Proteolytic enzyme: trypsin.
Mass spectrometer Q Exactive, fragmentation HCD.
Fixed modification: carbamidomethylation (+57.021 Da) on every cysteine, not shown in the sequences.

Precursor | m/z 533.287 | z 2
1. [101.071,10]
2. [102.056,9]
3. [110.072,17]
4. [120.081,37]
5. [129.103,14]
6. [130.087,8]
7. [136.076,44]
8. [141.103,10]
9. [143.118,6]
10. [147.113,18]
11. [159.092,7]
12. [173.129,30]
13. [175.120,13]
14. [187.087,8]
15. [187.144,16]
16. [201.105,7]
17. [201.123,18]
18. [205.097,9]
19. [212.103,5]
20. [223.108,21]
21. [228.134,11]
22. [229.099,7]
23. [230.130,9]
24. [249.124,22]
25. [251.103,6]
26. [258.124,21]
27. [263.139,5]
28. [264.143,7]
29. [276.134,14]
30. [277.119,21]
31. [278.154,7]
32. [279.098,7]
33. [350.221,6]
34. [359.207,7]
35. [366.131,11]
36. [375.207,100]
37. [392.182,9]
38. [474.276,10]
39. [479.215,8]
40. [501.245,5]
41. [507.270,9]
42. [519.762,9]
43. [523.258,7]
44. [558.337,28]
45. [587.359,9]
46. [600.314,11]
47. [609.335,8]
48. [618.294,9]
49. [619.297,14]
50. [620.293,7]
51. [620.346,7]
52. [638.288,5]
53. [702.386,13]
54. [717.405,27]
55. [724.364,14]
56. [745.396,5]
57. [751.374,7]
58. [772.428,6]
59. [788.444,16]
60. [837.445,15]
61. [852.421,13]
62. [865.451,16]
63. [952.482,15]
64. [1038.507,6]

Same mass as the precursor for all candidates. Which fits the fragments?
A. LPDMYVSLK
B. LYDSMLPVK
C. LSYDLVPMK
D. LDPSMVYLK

The answer is LSYDLVPMK, option C.

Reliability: 0.99
Identified fragments: 375.207: y3 | 136.076: immonium Y | 173.129: a2 | 147.113: y1 | 201.123: b2 | 865.451: y7 | 952.482: y8 | 129.103: y1-H2O | 702.386: y6 | 366.131: int SYD | 474.276: y4 | 392.182: int YDL | 587.359: y5 | 479.215: b4 | 130.087: y1-NH3 | 278.154: y2